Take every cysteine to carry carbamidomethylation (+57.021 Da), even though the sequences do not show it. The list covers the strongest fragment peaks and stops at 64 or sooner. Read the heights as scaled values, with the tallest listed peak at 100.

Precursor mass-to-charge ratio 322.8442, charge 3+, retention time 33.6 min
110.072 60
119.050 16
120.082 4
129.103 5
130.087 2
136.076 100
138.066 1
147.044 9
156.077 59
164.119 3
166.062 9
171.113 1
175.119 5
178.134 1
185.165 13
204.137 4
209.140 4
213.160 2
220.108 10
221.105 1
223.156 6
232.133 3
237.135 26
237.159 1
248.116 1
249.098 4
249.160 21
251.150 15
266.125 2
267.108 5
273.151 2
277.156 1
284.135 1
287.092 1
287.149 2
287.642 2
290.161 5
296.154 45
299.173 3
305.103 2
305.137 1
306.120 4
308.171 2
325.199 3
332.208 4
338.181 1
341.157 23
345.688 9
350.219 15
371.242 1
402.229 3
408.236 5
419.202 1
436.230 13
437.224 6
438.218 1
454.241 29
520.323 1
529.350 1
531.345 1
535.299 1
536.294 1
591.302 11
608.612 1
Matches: {"YIVHLGQH": "99%"}
Mods: none
Monoisotopic mass: 965.5083 Da
Error: +2.6 ppm
Cleavages seen: 7 of 7
Protein: Kallikrein-11 (KLK11, Q9UBX7)
Location: 100-107
Organism: Homo sapiens
Assignments: 156.077 is y(1), 284.135 is y(2), 341.157 is y(3), 454.241 is y(4), 591.302 is y(5), 296.154 is y(5)^2, 345.688 is y(6)^2, 402.229 is y(7)^2, 277.156 is b(2), 138.066 is y(1)-18, 266.125 is y(2)-18, 267.108 is y(2)-17, 436.230 is y(4)-18, 287.642 is y(5)-17^2, 249.160 is a(2), 171.113 is int LG, 185.165 is int IV-28, 209.140 is int VH-28, 213.160 is int IV, 223.156 is int HL-28, 237.135 is int VH, 251.150 is int HL, 299.173 is int LGQ, 308.171 is int HLG, 350.219 is int IVH, 110.072 is immonium H, 136.076 is immonium Y

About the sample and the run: Origin (species): Homo sapiens. How were the ions fragmented? By HCD.